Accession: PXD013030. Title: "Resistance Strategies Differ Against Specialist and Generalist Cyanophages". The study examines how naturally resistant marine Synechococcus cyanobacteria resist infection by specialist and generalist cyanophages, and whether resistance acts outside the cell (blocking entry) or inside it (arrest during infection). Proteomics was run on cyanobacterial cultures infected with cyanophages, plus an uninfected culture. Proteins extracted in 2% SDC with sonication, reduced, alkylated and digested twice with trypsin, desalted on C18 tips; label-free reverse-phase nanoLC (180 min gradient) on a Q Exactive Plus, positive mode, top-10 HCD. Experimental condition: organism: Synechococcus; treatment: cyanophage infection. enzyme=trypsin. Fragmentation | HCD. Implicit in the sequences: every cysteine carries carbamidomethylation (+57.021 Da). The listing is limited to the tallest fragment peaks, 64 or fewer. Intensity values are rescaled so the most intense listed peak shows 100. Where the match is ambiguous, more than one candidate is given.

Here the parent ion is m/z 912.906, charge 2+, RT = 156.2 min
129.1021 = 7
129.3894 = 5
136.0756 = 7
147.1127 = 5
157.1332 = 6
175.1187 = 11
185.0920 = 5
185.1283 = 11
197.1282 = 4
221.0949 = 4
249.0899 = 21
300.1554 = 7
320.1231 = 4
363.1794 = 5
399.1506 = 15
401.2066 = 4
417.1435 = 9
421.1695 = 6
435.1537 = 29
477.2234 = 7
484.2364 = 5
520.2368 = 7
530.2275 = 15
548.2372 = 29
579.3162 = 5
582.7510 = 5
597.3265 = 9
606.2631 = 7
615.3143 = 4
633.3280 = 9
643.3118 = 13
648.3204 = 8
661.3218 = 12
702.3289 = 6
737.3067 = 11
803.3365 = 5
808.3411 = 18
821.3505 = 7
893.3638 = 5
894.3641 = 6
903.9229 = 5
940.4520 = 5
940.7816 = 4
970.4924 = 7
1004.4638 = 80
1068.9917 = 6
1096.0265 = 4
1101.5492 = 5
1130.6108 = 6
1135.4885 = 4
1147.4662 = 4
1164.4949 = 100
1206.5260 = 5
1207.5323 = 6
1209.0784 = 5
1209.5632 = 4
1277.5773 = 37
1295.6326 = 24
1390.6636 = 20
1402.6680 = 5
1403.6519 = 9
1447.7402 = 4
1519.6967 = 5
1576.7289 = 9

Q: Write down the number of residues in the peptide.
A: It contains 16 residues.

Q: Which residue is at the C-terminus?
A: Arginine, i.e. R.

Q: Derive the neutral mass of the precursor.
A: The expression (m/z − 1.00728) × 2 evaluates to 1823.797 Da.

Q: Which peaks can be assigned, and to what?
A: 175.1187 y1, 363.1794 y3, 477.2234 y4, 606.2631 y5, 737.3067 y6, 808.3411 y7, 1004.4638 y9, 1164.4949 y10, 582.7510 y10²⁺, 1277.5773 y11, 1390.6636 y12, 1519.6967 y13, 1576.7289 y14, 249.0899 b2, 435.1537 b4, 548.2372 b5, 661.3218 b6, 821.3505 b7, 1147.4662 y10-NH3, 185.0920 b2-CH4SO, 417.1435 b4-H2O, 484.2364 b5-CH4SO, 530.2275 b5-H2O, 597.3265 b6-CH4SO, 643.3118 b6-H2O, 803.3365 b7-H2O, 221.0949 a2, 633.3280 a6, 197.1282 int PV, 300.1554 int GEL

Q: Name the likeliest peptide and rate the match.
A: M[Oxidation]TGELICPVAMENGMR (confident, 99%)

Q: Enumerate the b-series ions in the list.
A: b2, b4, b5, b6 and b7.

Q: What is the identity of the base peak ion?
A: That peak, m/z 1164.4949, is y10: the last 10 residues (CPVAMENGMR), charge 1+.

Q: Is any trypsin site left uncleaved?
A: No site was missed.